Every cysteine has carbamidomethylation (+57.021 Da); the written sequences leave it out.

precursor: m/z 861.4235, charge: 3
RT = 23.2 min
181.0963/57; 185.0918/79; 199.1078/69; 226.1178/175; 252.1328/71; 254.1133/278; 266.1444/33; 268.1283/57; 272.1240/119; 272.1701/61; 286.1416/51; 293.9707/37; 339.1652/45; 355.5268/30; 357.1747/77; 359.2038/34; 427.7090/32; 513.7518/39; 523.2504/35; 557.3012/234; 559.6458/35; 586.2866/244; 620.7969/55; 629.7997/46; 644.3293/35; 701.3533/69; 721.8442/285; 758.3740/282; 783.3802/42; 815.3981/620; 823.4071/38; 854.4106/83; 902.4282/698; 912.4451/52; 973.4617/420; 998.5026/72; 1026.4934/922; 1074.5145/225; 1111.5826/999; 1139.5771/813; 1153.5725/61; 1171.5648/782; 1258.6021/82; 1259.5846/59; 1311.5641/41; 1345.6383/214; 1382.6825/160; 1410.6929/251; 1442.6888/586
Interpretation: ATASPRPSSGNIPSSPTASGGGSPTSPR selected as M+1 [0.90]
Formula: C105H173N35O41 | Matched intensity: 91% | Taxon: Homo sapiens | Precursor neutral mass: 2581.249 Da (M+1 peak)
Matched peaks: internal PT-H2O at 181.0963; internal SP at 185.0918; internal PT at 199.1078; b3-H2O at 226.1178; internal PSS-H2O at 254.1133; internal PSS at 272.1240; y2 at 272.1701; internal TASP at 357.1747; y3 at 359.2038; b11++ at 513.7518; y5 at 557.3012; y13++ at 586.2866; y14-H2O++ at 620.7969; y14++ at 629.7997; y6 at 644.3293; y7 at 701.3533; y16++ at 721.8442; y8 at 758.3740; y9 at 815.3981; y10 at 902.4282; b10 at 912.4451; y11 at 973.4617; a11 at 998.5026; b11 at 1026.4934; y12 at 1074.5145; a12 at 1111.5826; b12 at 1139.5771; y13-H2O at 1153.5725; y13 at 1171.5648; y14 at 1258.6021; y15 at 1345.6383; b15 at 1410.6929; y16 at 1442.6888

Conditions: Source species: Homo sapiens. Sample details: clinical group: rheumatoid arthritis; material: CD14+ monocytes; method: LC-MS/MS Q Exactive. The proteins had been digested by trypsin. Frag. method: HCD.